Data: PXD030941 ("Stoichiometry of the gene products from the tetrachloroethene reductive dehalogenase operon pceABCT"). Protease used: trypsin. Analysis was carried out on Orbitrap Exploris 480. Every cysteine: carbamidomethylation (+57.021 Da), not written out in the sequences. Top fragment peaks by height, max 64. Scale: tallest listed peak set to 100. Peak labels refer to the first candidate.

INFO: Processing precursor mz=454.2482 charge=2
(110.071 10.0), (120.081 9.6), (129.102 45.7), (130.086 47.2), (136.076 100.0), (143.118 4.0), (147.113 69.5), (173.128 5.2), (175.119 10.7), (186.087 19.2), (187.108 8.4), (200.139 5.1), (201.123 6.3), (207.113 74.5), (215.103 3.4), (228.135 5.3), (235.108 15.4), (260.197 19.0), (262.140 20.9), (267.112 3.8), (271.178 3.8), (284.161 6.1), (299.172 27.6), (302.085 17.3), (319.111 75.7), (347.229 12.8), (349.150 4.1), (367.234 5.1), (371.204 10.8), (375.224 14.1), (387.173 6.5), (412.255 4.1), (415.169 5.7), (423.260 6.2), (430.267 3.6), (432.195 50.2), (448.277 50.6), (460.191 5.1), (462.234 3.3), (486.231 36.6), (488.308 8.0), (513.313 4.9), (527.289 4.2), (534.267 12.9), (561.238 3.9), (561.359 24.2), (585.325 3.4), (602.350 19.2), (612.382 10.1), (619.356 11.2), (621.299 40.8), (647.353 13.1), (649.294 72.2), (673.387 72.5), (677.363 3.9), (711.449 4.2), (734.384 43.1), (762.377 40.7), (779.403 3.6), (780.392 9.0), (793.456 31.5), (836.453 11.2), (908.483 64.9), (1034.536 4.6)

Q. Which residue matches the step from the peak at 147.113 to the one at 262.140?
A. The interval measures 115.027 and matches aspartate (D), residue mass 115.027.

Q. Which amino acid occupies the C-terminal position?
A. Lysine, i.e. K.

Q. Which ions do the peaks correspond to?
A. 136.076 is imm(Y) | 207.113 is a2 | 673.387 is y6 | 147.113 is y1 | 130.086 is y1-NH3 | 129.102 is y1-H2O | 299.172 is internal ANL | 262.140 is y2 | 602.350 is y5 | 235.108 is b2 | 375.224 is y3 | 836.453 is y7 | 488.308 is y4 | 412.255 is internal ANLI | 349.150 is internal YAN | 585.325 is y5-NH3 | 462.234 is internal YANL

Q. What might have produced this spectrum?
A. AYANLIDK
Assignment confidence: 99%
Next best: n/a

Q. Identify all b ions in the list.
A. b2.

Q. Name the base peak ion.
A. The m/z 136.076 peak is imm(Y), meaning the immonium ion of tyrosine.